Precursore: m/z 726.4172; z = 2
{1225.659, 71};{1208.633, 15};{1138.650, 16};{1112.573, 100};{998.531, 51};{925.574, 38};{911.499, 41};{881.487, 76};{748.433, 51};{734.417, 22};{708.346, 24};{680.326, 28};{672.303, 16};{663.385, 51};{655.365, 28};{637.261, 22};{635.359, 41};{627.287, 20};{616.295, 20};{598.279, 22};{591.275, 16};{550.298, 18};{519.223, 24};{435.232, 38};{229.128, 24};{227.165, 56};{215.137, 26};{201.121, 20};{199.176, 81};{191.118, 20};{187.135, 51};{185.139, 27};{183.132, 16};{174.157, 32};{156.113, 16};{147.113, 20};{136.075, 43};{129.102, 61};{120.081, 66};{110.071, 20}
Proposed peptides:
1. LIINSYLSIPYR (confident)
Mass error: +1.0 ppm | Explained intensity: 29% | Bond coverage: 6 of 11 | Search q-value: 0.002
Annotated peaks: 1112.573 y9, 1225.659 y10, 998.531 y8, 748.433 y6, 136.075 imm. Y, 911.499 y7, 435.232 y3, 1208.633 y10-17

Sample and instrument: The protease used was trypsin.